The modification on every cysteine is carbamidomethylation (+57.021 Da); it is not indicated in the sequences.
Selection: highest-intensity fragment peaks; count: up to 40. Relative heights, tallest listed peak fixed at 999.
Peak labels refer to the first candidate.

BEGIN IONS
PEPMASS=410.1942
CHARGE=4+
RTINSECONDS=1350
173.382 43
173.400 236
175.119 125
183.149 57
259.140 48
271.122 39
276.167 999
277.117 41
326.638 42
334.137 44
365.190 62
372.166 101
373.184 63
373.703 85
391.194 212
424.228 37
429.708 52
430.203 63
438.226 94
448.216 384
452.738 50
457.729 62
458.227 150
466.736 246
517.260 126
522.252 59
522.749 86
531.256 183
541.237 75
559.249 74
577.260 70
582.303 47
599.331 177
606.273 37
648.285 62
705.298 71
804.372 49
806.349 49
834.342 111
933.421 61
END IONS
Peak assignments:
- y1, 175.119
- y2-NH3, 259.140
- y2, 276.167
- internal-FE, 277.117
- b6-NH3^2, 365.190
- internal-AYH, 372.166
- y3-H2O, 373.184
- b6^2, 373.703
- y3, 391.194
- b7-NH3^2, 429.708
- y4-H2O, 430.203
- b7^2, 438.226
- y4, 448.216
- b8-H2O^2, 457.729
- b8-NH3^2, 458.227
- b8^2, 466.736
- b9-H2O^2, 522.252
- b9-NH3^2, 522.749
- b9^2, 531.256
- y5-H2O, 559.249
- y5, 577.260
- b5-NH3, 582.303
- b5, 599.331
Peptide: KVAYHFEGEEGDTR [99%]
Elemental formula: C71H104N20O25; Monoisotopic mass: 1636.7481 Da; Precursor mass error: -0.3 ppm; Matched intensity: 75%; Backbone bonds with an ion: 9 of 13; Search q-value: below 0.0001; From protein: Acetate--CoA ligase (acsA2, A0A0D8FRT3); Taxon: Ferrimicrobium acidiphilum; Measured neutral mass: 1636.748 Da; Cleavage: one end was not made by the enzyme; Residues the ladder does not order: K1-H5

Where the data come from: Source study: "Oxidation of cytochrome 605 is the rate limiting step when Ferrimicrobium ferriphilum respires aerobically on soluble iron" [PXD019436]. Organism: Ferrimicrobium acidiphilum DSM 19497. The sample: run type: fraction series; strain: DSM 19497; material: cells; fraction: basic reverse phase fraction 03. The digesting enzyme was trypsin. MS instrument: Orbitrap Fusion | fragmentation: HCD.